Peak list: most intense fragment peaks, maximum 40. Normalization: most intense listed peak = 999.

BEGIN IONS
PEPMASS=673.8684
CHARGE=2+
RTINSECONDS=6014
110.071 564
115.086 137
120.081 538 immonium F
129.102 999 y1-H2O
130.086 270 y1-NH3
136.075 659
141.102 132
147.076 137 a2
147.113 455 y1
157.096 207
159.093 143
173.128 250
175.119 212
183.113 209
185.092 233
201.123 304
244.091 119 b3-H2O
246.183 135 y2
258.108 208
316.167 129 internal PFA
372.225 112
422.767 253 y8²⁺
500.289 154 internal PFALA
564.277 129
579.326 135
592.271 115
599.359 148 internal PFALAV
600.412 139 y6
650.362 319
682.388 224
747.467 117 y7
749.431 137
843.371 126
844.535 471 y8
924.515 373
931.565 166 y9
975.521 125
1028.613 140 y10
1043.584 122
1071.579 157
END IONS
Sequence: SSSGPSPFALAVVK
Estimated confidence: 99%
Next best: nothing close
Monoisotopic mass: 1345.7242 Da
Mass error: -1.4 ppm
Bonds covered: 7 of 13
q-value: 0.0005
Source protein: Cordon-bleu protein-like 1 (Cobll1, Q3UMF0)
Organism: Mus musculus
Precursor neutral mass: 1345.722 Da
Cleavage: one end was not made by the enzyme

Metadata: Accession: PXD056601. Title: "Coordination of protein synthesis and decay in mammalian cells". Species sampled: Mus musculus. The protease used was trypsin. Note that the data were acquired on Orbitrap Exploris 480 with HCD fragmentation.